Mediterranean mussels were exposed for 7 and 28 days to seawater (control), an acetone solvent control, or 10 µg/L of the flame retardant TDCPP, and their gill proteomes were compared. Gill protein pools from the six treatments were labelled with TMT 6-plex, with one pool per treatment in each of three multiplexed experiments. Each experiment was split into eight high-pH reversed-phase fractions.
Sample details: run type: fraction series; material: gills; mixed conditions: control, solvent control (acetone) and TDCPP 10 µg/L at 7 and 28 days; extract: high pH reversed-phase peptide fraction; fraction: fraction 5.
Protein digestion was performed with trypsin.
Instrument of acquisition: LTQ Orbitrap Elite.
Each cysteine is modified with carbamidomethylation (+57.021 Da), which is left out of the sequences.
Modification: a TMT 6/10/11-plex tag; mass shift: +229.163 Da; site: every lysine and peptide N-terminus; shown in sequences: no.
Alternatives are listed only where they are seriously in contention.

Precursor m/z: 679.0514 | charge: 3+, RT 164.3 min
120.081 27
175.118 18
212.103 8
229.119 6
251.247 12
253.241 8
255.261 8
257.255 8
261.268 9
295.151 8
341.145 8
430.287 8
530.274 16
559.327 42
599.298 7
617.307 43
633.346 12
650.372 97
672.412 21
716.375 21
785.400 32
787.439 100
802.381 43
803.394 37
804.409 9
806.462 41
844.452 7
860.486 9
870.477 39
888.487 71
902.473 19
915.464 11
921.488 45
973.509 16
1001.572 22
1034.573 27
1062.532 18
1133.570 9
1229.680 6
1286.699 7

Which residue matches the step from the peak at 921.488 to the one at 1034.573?
The gap amounts to 113.085; the matching residue is leucine or isoleucine (L/I) at residue mass 113.084.

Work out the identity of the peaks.
y1 = 175.118, int VE = 229.119, y2-NH3 = 295.151, b2 = 430.287, b3 = 559.327, y5-NH3 = 633.346, y5 = 650.372, b4 = 672.412, b5 = 787.439, y7 = 806.462, y15-NH3^2+ = 844.452, a6 = 860.486, b6-H2O = 870.477, b6 = 888.487, y8 = 921.488, b7 = 1001.572, y9 = 1034.573, b9 = 1229.680, b10 = 1286.699

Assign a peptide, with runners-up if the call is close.
TVELDTLLDGVPIQHR (confident, 99%)